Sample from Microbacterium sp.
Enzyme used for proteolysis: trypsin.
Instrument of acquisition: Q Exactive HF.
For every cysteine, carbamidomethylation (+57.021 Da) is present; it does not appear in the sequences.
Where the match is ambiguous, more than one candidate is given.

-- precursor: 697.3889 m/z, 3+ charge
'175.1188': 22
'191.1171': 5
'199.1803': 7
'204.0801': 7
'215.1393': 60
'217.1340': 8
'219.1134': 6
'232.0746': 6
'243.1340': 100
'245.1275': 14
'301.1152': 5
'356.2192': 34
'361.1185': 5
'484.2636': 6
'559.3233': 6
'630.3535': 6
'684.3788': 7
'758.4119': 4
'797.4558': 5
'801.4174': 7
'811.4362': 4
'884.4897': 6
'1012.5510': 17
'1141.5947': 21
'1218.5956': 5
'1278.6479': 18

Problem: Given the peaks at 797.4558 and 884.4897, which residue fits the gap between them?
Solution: Peak-to-peak difference 87.0339; matches serine (S), residue mass 87.0320.

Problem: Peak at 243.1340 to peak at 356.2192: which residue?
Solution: Taking the difference yields 113.0852, in agreement with leucine or isoleucine (L/I), residue mass 113.0841.

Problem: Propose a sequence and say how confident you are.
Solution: {"IELLPFVHEQSISITAHR": 0.90}

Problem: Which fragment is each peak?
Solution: 175.1188 y1 | 215.1393 a2 | 217.1340 internal PF-CO | 243.1340 b2 | 245.1275 internal PF | 356.2192 b3 | 484.2636 y4 | 684.3788 y6 | 797.4558 y7 | 811.4362 y14++ | 884.4897 y8 | 1012.5510 y9 | 1141.5947 y10 | 1278.6479 y11

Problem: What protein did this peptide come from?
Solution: L-glutamate gamma-semialdehyde dehydrogenase (MLI01_22830, A0A4Y4B6J0, Microbacterium maritypicum), residues 1187 to 1204; the same sequence is also encoded elsewhere (other genes: 3).